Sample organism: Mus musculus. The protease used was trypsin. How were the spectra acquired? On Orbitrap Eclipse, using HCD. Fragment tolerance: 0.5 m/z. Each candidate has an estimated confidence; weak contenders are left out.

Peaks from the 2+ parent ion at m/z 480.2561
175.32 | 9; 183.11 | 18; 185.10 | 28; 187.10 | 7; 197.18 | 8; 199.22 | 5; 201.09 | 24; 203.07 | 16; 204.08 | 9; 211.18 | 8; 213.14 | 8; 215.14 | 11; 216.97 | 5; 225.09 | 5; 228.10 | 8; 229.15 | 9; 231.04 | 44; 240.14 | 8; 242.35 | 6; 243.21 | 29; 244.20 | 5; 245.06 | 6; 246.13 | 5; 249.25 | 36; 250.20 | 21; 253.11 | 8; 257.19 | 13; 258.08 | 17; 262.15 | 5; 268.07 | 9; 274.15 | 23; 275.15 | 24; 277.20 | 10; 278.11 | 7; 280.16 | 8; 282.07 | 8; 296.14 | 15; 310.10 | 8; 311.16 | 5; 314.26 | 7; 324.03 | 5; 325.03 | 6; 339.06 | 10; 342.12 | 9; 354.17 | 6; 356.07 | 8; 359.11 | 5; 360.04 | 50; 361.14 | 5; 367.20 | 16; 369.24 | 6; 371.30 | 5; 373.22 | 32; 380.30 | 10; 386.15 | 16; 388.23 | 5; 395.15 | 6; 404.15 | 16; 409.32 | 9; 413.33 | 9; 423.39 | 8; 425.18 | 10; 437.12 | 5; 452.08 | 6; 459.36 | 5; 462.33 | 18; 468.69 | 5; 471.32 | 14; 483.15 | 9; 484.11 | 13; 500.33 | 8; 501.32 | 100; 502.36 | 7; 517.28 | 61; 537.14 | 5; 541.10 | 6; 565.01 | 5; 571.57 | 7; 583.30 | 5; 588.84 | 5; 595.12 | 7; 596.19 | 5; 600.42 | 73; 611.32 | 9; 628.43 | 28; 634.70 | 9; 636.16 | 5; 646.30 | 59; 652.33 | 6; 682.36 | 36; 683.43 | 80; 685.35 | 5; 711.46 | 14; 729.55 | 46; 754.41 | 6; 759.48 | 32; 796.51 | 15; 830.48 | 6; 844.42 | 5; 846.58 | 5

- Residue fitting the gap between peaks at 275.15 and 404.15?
  Gap of 129.00 observed, consistent with residue mass 129.04 for glutamate (E).

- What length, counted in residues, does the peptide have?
  Peptide length = 8 residues.

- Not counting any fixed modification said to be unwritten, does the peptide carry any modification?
  Nope.

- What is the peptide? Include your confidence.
  EALELEQK
Estimated confidence: 0.99

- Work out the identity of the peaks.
  517.28 → y4
646.30 → y5
759.48 → y6
275.15 → y2
201.09 → b2
183.11 → b2-H2O
258.08 → y2-NH3
404.15 → y3
386.15 → y3-H2O
296.14 → b3-H2O
471.32 → parent-H2O^2
257.19 → y2-H2O
425.18 → b4-H2O
380.30 → y6^2
314.26 → b3
830.48 → y7
685.35 → b6

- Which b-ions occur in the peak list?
  b2, b3 and b6.

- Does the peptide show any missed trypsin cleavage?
  No missed sites.

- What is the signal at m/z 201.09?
  m/z 201.09, ion b2, the first 2 residues (EA), charge 1+.